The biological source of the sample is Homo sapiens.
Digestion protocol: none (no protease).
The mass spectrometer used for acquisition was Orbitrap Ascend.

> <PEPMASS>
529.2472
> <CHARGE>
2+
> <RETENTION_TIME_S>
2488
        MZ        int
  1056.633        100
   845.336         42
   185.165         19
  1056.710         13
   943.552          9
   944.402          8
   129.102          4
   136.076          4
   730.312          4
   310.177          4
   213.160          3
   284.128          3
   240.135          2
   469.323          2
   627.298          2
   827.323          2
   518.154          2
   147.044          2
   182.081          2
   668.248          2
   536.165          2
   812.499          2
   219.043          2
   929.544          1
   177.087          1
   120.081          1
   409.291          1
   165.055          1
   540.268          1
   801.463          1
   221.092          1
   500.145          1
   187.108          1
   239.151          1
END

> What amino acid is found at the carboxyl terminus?
Y, tyrosine.

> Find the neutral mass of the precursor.
1056.480 Da; that is (m/z − 1.00728) times 2.

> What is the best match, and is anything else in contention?
LVDCSTEKY [0.99]

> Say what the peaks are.
Y immonium (136.08), y1+ (182.08), a2+ (185.17), b2+ (213.16), y2+ (310.18), y4+ (540.27), y5+ (627.30), y6+ (730.31), y7-H2O+ (827.32), y7+ (845.34), y8+ (944.40)

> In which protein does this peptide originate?
Cathepsin S (CTSS, P25774), residues 167 to 175.

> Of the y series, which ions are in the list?
y1, y2, y4, y5, y6, y7 and y8.

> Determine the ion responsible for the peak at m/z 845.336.
That peak, m/z 845.336, is y7+: the last 7 residues (DCSTEKY), charge 1+.

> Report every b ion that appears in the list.
b2.